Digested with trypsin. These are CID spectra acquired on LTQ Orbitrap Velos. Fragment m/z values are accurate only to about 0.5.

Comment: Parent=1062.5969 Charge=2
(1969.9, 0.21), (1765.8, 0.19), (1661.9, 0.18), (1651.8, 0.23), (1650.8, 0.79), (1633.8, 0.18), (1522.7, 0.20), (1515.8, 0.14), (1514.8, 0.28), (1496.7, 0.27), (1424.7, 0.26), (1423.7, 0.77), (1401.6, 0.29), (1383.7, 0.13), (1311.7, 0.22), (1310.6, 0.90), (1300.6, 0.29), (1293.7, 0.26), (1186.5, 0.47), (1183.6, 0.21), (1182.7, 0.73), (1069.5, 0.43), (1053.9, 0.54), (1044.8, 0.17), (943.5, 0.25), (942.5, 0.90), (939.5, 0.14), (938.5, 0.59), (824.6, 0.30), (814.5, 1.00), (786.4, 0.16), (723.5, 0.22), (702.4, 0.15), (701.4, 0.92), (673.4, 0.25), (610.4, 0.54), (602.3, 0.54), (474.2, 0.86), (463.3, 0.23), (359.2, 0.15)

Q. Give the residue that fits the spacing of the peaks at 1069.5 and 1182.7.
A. The gap is 113.2, which matches leucine or isoleucine (L/I), residue mass 113.1.

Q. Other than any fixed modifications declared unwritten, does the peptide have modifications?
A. Yes, namely a TMT 6/10/11-plex tag on the N-terminus and a TMT 6/10/11-plex tag on K14.

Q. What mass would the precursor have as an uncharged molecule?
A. The neutral mass is 2123.179 Da, from (m/z − 1.00728) × 2.

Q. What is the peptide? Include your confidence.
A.
1. [TMT6plex]-EDQVIQLMNTIFSK[TMT6plex], near certain, 99%

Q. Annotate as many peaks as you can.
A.
359.2: b(1)
463.3: y(2)
474.2: b(2)
602.3: b(3)
610.4: y(3)
673.4: a(4)
701.4: b(4)
702.4: b(4) isotope
723.5: y(4)
786.4: a(5)
814.5: b(5)
824.6: y(5)
938.5: y(6)
939.5: y(6) isotope
942.5: b(6)
943.5: b(6) isotope
1053.9: parent-H2O++
1069.5: y(7)
1182.7: y(8)
1183.6: y(8) isotope
1186.5: b(8)
1293.7: y(9)-NH3
1300.6: b(9)
1310.6: y(9)
1311.7: y(9) isotope
1383.7: b(10)-H2O
1401.6: b(10)
1423.7: y(10)
1424.7: y(10) isotope
1496.7: b(11)-H2O
1514.8: b(11)
1515.8: b(11) isotope
1522.7: y(11)
1633.8: a(12) or y(12)-NH3
1650.8: y(12)
1651.8: y(12) isotope
1661.9: b(12)
1765.8: y(13)

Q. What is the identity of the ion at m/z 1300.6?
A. That peak, m/z 1300.6, is b(9): the first 9 residues (EDQVIQLMN), charge 1+.